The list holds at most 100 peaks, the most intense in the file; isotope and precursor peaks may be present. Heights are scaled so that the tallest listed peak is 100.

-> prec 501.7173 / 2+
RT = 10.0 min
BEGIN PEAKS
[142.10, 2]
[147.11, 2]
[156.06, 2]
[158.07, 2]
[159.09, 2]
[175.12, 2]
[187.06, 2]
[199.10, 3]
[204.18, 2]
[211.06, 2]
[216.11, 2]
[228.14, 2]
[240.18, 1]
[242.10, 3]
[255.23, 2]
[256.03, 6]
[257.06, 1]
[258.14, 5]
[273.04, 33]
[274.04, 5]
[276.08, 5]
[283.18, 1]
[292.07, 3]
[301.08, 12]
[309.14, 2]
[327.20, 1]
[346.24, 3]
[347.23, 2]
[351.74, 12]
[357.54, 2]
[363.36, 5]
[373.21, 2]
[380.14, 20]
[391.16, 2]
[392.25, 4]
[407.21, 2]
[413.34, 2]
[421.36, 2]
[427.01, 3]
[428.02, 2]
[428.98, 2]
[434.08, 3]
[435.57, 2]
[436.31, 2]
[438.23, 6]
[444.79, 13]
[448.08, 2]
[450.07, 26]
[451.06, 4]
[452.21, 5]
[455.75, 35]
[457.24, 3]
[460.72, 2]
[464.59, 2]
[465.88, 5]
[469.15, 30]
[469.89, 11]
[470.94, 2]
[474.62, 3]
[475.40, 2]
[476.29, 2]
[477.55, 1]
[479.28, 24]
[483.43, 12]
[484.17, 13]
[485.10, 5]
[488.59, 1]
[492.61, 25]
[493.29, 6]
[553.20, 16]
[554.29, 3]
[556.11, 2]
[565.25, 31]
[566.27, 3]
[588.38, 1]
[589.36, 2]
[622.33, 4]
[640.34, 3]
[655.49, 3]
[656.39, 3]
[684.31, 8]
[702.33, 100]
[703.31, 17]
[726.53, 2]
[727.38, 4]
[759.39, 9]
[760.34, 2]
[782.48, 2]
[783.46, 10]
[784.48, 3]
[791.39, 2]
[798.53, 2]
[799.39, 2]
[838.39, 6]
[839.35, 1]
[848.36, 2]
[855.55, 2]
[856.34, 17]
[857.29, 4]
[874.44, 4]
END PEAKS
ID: (cam)-GWHDSSEK
Assignment confidence: strong
Modified residues: carbamidomethylation on the N-terminus
Formula: C42H59N13O16
Monoisotopic mass: 1001.4203 Da
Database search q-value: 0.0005
Protein: Alkyl hydroperoxide reductase C (ahpC, P80239)
Residues: 81-88
Taxon: Bacillus subtilis
Measured neutral mass: 1001.420 Da
Order taken from the database: none
Explained peaks:
- y_6, 702.33
- a_2, 273.04
- y_5, 565.25
- y_4, 450.07
- precursor-H2O++, 492.61
- y_6 isotope, 703.31
- b_7, 856.34
- b_4, 553.20
- y_7++, 444.79
- b_2, 301.08
- y_6++, 351.74
- y_6-H2O, 684.31
- b_3, 438.23
- b_7-H2O, 838.39
- y_2, 276.08
- y_2-H2O, 258.14
- b_6, 727.38
- b_7 isotope, 857.29
- b_5-H2O, 622.33
- y_4 isotope, 451.06
- y_3-NH3, 346.24
- b_4 isotope, 554.29
- y_5 isotope, 566.27
- b_5, 640.34
- immonium W, 159.09
- y_1, 147.11
- b_7-H2O isotope, 839.35

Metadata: Sample: Bacillus subtilis subsp. subtilis str. 168. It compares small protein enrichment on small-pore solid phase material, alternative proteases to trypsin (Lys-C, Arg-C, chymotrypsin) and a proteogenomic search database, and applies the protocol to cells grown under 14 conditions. Experimental condition: strain: 168 trp+; material: cells; extract: trypsin digest; method: LTQ Orbitrap Elite, CID. The sample was digested using trypsin. Fragmentation = CID. Expect fragment mass errors of up to 0.5 m/z.